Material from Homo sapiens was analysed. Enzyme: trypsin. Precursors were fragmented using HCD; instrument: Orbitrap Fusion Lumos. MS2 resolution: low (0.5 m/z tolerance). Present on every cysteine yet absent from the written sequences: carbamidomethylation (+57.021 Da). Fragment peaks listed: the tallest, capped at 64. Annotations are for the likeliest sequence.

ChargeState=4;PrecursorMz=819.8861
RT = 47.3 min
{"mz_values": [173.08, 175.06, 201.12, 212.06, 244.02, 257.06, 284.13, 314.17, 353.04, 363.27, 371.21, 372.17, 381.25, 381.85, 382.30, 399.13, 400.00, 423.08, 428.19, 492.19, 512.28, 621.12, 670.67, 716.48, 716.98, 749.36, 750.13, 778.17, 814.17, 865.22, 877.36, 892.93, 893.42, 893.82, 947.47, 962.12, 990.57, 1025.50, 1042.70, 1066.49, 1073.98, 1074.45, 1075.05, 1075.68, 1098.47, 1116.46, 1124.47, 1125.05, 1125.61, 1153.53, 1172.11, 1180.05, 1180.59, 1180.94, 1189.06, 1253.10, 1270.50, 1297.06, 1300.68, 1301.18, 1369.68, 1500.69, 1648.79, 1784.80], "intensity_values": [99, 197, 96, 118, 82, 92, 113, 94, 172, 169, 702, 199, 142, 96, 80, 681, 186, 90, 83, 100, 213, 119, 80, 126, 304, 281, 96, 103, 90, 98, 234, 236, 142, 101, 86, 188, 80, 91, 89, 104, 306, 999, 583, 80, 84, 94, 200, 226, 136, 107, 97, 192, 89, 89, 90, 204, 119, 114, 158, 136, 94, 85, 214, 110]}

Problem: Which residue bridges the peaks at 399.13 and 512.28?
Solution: Spacing 113.15 -> leucine or isoleucine (L/I), residue mass 113.08.

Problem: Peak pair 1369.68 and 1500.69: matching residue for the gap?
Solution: The step is 131.01; methionine (M) has residue mass 131.04 and matches it.

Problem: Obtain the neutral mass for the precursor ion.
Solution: Neutral mass: 3275.515 Da; formula: (m/z − 1.00728) × 4.

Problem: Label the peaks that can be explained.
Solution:
| m/z | ion |
|---|---|
| 175.06 | y1 |
| 363.27 | y3 |
| 371.21 | a4 |
| 381.25 | b4-H2O |
| 399.13 | b4 |
| 400.00 | b4 isotope |
| 492.19 | y4 |
| 512.28 | b5 |
| 621.12 | y5 |
| 716.48 | y18+++ |
| 749.36 | y6 |
| 877.36 | y7 |
| 892.93 | y14++ |
| 990.57 | y8 |
| 1025.50 | y17++ |
| 1074.45 | y18++ |
| 1124.47 | y19++ |
| 1153.53 | y9 |
| 1369.68 | y11 |
| 1500.69 | y12 |
| 1784.80 | y14 |

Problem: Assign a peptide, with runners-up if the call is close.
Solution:
- (-17.03)-QSSLLSSSGAQTPGAHHFMSEYLKQEESTR - 0.99

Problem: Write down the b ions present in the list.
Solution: b4 and b5.

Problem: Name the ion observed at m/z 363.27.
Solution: At m/z 363.27: y3, corresponding to the last 3 residues (STR), charge 1+.

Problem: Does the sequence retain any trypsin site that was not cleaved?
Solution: Uncut after K24; total 1.

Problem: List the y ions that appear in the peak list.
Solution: y1, y3, y4, y5, y6, y7, y8, y9, y11, y12, y14, y17, y18 and y19.